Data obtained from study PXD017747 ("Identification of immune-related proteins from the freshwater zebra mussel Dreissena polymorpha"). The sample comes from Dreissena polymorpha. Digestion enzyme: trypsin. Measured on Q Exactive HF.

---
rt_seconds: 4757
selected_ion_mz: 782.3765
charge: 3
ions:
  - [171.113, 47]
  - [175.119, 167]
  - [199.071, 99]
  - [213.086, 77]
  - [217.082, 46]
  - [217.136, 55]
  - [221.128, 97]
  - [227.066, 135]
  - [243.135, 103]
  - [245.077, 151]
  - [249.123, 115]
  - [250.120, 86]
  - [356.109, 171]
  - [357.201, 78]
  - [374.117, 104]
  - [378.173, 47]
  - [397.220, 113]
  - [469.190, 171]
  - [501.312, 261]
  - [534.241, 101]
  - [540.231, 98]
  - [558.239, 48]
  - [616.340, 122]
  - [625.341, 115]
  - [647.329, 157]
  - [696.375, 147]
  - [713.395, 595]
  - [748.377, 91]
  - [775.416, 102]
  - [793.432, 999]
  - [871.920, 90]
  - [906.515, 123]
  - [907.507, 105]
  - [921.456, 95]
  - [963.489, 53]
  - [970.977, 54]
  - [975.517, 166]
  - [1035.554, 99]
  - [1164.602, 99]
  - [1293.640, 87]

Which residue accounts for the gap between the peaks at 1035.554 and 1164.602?
The gap amounts to 129.048; the matching residue is glutamate (E) at residue mass 129.043.

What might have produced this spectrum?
{"EDELAVFTFEEELPAGNGHLK": "90%"}

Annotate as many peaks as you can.
793.432 -> y8, 356.109 -> b3-H2O, 469.190 -> b4-H2O, 647.329 -> y12^2, 245.077 -> b2, 696.375 -> y7, 227.066 -> b2-H2O, 906.515 -> y9, 249.123 -> internal-FT, 625.341 -> y6, 397.220 -> y8^2, 374.117 -> b3, 243.135 -> internal-EL, 534.241 -> internal-PAGNGH, 1035.554 -> y10, 1164.602 -> y11, 540.231 -> b5-H2O, 221.128 -> internal-FT-CO, 921.456 -> y17-NH3^2, 1293.640 -> y12, 558.239 -> b5, 171.113 -> internal-AV, 217.082 -> a2

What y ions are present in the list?
y6, y7, y8, y9, y10, y11 and y12.